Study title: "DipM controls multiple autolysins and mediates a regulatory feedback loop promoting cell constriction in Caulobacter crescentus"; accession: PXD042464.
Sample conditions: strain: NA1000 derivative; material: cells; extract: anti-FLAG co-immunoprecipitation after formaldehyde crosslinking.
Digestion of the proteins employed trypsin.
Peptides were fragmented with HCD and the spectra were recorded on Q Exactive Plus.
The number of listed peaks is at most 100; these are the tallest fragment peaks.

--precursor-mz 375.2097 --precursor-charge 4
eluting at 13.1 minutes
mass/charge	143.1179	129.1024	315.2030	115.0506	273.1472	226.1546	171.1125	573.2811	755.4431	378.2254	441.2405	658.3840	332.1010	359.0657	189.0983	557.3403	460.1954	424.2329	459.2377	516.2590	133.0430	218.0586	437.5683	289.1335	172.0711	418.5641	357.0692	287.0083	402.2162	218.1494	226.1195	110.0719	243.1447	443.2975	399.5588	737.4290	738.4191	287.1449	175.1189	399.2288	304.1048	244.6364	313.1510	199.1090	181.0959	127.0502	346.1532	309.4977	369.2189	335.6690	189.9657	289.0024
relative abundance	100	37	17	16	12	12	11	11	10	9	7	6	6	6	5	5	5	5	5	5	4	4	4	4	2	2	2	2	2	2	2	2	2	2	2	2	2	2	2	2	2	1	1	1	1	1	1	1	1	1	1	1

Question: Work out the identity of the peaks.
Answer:
218.1494 y2 +KA
315.2030 y3 +P
443.2975 y4 +K
557.3403 y5 +N
658.3840 y6 +T
755.4431 y7 +P
378.2254 y7++
424.2329 y12+++
171.1125 b2 +GI
737.4290 y7-H2O
738.4191 y7-NH3
369.2189 y7-H2O++
143.1179 a2
115.0506 internal GG
172.0711 internal GGG
181.0959 internal PT-H2O
199.1090 internal PT
218.0586 internal GC(+57.02)
226.1546 internal KP
243.1447 internal NK
289.1335 internal C(+57.02)K
313.1510 internal PTN
332.1010 internal GGGC(+57.02)
346.1532 internal GC(+57.02)K
402.2162 internal C(+57.02)KL
459.2377 internal GC(+57.02)KL
133.0430 immonium C(cam)

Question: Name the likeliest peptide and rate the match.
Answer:
#1 GIGGGC(+57.02)KLPTNKPKA - 99%

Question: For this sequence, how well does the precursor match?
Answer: theoretical_mz=375.2106; error=-2.4 ppm.

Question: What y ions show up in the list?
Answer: y2, y3, y4, y5, y6, y7 and y12.